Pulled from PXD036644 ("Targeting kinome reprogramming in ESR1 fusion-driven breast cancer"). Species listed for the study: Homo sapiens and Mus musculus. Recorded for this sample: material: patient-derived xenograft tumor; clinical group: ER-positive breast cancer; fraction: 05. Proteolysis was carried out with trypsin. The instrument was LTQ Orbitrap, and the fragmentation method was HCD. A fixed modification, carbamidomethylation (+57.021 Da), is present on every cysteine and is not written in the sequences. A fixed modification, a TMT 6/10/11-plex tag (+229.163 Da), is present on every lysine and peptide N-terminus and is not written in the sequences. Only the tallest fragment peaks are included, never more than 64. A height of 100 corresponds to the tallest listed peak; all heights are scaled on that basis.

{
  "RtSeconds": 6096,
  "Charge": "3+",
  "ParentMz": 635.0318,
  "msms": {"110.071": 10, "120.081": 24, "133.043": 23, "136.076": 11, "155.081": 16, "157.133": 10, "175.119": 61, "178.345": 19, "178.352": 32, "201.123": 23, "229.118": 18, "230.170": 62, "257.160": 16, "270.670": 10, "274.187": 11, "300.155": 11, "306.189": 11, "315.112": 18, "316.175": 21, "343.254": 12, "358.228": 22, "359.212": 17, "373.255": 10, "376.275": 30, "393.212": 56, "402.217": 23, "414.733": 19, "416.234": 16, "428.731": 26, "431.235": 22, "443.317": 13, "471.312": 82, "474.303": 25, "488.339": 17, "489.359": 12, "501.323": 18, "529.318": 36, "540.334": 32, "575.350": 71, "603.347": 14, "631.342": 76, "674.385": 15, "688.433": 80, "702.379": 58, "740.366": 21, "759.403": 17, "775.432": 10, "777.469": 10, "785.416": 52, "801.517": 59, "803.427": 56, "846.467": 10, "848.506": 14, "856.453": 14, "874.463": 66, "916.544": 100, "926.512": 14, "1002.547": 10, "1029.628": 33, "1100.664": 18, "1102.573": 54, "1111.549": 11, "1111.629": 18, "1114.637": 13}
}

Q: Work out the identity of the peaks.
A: {"133.04": "imm(C(cam))", "175.12": "y1", "201.12": "internal TV", "229.12": "internal ID", "230.17": "cleaved tag", "257.16": "y2-NH3", "274.19": "y2", "300.16": "internal AID", "358.23": "b2", "373.26": "y3", "443.32": "a3", "471.31": "b3", "474.30": "y4", "575.35": "y5", "603.35": "a4", "631.34": "b4", "674.39": "a5", "688.43": "y6", "702.38": "b5", "775.43": "a6", "785.42": "b6-H2O", "801.52": "y7", "803.43": "b6", "846.47": "a7", "856.45": "b7-H2O", "874.46": "b7", "916.54": "y8", "1029.63": "y9", "1100.66": "y10", "1102.57": "b9"}

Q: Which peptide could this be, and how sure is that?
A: {"AGLCATAIDILTTVVR": "99%"}

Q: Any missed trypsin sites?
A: No site was missed.